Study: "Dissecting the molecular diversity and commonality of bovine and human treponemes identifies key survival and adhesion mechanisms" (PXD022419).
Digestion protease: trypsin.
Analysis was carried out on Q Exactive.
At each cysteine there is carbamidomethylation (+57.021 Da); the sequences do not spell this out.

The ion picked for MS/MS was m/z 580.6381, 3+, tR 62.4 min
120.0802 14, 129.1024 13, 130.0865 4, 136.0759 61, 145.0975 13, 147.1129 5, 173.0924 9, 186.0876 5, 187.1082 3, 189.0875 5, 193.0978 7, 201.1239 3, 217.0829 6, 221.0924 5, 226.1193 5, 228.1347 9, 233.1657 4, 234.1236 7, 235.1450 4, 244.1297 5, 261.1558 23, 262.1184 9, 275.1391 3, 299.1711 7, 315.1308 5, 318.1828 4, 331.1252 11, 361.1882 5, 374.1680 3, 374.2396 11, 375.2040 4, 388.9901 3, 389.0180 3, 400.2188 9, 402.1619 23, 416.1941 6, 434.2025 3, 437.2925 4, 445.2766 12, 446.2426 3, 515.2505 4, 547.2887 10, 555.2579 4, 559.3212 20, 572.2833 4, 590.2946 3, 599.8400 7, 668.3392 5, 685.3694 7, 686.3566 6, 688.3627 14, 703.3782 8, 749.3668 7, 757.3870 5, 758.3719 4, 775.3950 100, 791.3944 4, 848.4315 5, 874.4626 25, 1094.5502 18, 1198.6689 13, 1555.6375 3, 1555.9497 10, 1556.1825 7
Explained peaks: 147.1129 = y_1, 261.1558 = y_2, 374.2396 = y_3, 445.2766 = y_4, 559.3212 = y_5, 688.3627 = y_6, 775.3950 = y_7, 874.4626 = y_8, 1094.5502 = y_10, 173.0924 = b_2, 400.2188 = b_4, 547.2887 = b_5, 703.3782 = b_7, 129.1024 = y_1-H2O, 130.0865 = y_1-NH3, 244.1297 = y_2-NH3, 757.3870 = y_7-H2O, 758.3719 = y_7-NH3, 685.3694 = b_7-H2O, 686.3566 = b_7-NH3, 848.4315 = b_8-H2O, 145.0975 = a_2, 186.0876 = int NA, 187.1082 = int VS, 189.0875 = int SE-CO, 193.0978 = int GY-CO, 217.0829 = int SE, 221.0924 = int GY, 228.1347 = int IN, 234.1236 = int NF-CO, 262.1184 = int NF, 299.1711 = int AIN, 315.1308 = int ENA, 331.1252 = int SEN, 361.1882 = int NFV, 375.2040 = int INF, 402.1619 = int SENA, 446.2426 = int AINF, 120.0802 = imm. F, 136.0759 = imm. Y
First choice: TAINFVGYVSENALNK
Certainty: almost certain
Chemical formula: C78H122N20O25 | Theoretical neutral mass: 1738.8890 Da | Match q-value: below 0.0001 | From protein: Pyridine nucleotide-disulfide oxidoreductase (FUT82_17000, A0A0B7GSM5) | Position in protein: 429-444 | Precursor neutral mass: 1738.892 Da